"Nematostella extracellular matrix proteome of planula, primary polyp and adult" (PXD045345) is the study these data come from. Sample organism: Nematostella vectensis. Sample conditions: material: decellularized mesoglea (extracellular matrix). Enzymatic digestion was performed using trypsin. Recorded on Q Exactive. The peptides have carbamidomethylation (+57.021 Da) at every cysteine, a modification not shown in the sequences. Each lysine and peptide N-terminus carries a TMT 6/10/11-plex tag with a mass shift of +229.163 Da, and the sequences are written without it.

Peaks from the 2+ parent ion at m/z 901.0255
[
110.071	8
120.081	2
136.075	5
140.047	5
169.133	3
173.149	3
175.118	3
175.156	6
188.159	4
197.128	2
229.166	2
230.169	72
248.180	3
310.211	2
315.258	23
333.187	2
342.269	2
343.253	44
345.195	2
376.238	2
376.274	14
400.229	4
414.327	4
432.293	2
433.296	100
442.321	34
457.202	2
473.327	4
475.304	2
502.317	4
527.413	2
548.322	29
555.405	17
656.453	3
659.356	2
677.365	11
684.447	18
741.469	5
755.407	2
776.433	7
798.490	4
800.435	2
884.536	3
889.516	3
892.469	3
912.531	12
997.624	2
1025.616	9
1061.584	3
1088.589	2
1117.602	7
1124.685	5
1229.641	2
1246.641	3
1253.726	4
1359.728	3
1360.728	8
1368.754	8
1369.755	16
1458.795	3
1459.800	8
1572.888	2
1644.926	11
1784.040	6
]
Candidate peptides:
1) IVLEGGNIVEN(deam)GK, 0.98
Mods: deamidation on N11
Monoisotopic mass: 1800.0399 Da
Error: -1.9 ppm
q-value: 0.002
Neutral mass: 1800.036 Da
Peak labels: 230.169 (intact tag); 315.258 (a1); 343.253 (b1); 376.274 (y1); 414.327 (a2); 433.296 (y2); 442.321 (b2); 527.413 (a3); 548.322 (y3); 555.405 (b3); 656.453 (a4); 659.356 (y4-18); 677.365 (y4); 684.447 (b4); 741.469 (b5); 776.433 (y5); 798.490 (b6); 884.536 (a7); 889.516 (y6); 912.531 (b7); 997.624 (a8); 1025.616 (b8); 1117.602 (y9); 1124.685 (b9); 1246.641 (y10); 1253.726 (b10); 1359.728 (y11); 1368.754 (b11); 1458.795 (y12)